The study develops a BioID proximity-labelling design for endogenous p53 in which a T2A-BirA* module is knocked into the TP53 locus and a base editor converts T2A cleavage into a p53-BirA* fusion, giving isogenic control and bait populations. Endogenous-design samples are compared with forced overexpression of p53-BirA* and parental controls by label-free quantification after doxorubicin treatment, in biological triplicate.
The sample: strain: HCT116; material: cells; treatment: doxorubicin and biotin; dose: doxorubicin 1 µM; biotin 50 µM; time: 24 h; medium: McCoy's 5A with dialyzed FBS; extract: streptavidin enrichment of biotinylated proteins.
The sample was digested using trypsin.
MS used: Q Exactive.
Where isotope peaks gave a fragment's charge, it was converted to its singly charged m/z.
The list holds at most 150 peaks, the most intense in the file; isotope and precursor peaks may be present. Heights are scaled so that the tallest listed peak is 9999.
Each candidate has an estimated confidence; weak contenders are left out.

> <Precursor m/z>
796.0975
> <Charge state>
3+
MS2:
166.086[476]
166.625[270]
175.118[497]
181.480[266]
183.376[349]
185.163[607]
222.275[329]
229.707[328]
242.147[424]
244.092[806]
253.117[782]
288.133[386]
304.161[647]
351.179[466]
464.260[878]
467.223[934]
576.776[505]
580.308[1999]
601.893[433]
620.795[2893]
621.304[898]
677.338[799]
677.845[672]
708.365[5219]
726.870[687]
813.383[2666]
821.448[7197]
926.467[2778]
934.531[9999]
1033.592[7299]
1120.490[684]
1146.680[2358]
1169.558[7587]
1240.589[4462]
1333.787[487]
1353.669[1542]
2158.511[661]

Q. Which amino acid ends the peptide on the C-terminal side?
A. R (arginine).

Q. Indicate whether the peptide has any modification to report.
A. No modification to report.

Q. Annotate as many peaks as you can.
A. y1 +R at 175.118, y2 +E at 304.161, y3 +Y at 467.223, y4 +L at 580.308, y5 +Q at 708.365, y6 +L at 821.448, y7 +I at 934.531, y8 +V at 1033.592, y9 +L at 1146.680, b3 +VNH at 351.179, b4 +L at 464.260, b7 +YAD at 813.383, b8 +L at 926.467, b10 +QD at 1169.558, b11 +A at 1240.589, b11++ at 620.795, b12 +L at 1353.669, b12++ at 677.338, b13++ +V at 726.870, b10-NH3++ at 576.776, LQ internal at 242.147, QD internal at 244.092, b12++ 13C at 677.845

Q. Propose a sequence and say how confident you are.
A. VNHLYADLQDALVILQLYER
P(correct): 0.99

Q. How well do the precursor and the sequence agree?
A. Calculation gives m/z 796.0970, hence an error of +0.6 ppm.

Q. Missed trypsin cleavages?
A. No.

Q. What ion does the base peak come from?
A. The peak at m/z 934.531 belongs to y7, i.e. the last 7 residues (ILQLYER), charge 1+.

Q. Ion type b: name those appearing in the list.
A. b3, b4, b7, b8, b10, b11, b12 and b13.